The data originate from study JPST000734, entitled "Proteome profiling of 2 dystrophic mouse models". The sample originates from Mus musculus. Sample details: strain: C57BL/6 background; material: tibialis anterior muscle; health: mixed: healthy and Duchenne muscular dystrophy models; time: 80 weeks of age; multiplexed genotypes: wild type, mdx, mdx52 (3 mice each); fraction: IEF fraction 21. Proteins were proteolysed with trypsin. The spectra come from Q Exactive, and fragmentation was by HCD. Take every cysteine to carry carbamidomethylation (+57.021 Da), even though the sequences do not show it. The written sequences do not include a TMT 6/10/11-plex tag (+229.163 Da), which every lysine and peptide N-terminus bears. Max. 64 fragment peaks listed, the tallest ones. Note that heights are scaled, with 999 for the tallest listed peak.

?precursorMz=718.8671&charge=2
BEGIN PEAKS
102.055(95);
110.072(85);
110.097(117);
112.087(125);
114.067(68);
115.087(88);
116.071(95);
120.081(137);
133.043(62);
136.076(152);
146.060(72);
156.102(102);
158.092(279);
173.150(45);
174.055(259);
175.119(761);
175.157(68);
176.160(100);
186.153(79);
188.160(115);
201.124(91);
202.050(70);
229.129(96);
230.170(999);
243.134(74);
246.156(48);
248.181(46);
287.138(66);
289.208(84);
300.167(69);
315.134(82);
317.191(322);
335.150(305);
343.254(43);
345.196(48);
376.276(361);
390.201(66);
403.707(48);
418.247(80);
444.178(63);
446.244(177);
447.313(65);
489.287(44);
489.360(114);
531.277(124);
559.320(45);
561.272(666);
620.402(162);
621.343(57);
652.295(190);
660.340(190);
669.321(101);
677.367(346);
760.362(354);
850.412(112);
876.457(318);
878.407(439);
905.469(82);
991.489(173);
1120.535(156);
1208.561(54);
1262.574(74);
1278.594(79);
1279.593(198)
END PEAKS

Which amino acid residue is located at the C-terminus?
The residue is arginine (R).

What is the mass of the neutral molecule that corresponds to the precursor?
Evaluating 2 × (m/z − 1.00728) gives 1435.720 Da.

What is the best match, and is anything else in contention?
{"SEDVW[+31.9898]LEAAR": "strong"}

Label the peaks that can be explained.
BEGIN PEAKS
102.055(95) imm(E);
110.072(85) n/a;
110.097(117) n/a;
112.087(125) imm(R-NH3);
114.067(68) n/a;
115.087(88) n/a;
116.071(95) n/a;
120.081(137) n/a;
133.043(62) n/a;
136.076(152) n/a;
146.060(72) n/a;
156.102(102) n/a;
158.092(279) y1-NH3+;
173.150(45) n/a;
174.055(259) n/a;
175.119(761) y1+;
175.157(68) n/a;
176.160(100) n/a;
186.153(79) n/a;
188.160(115) n/a;
201.124(91) n/a;
202.050(70) n/a;
229.129(96) y2-NH3+;
230.170(999) whole tag;
243.134(74) int(LE);
246.156(48) y2+;
248.181(46) n/a;
287.138(66) n/a;
289.208(84) a1+;
300.167(69) y3-NH3+;
315.134(82) n/a;
317.191(322) y3+;
335.150(305) n/a;
343.254(43) n/a;
345.196(48) n/a;
376.276(361) n/a;
390.201(66) n/a;
403.707(48) n/a;
418.247(80) a2+;
444.178(63) n/a;
446.244(177) b2+;
447.313(65) n/a;
489.287(44) n/a;
489.360(114) n/a;
531.277(124) n/a;
559.320(45) y5+;
561.272(666) b3+;
620.402(162) n/a;
621.343(57) n/a;
652.295(190) n/a;
660.340(190) b4+;
669.321(101) n/a;
677.367(346) n/a;
760.362(354) y6-NH3+;
850.412(112) a5+;
876.457(318) y7+;
878.407(439) b5+;
905.469(82) n/a;
991.489(173) b6+;
1120.535(156) b7+;
1208.561(54) n/a;
1262.574(74) n/a;
1278.594(79) n/a;
1279.593(198) n/a
END PEAKS

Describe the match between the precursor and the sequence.
The m/z should be 718.8646 in theory, so the error is +3.5 ppm.

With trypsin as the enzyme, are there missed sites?
None.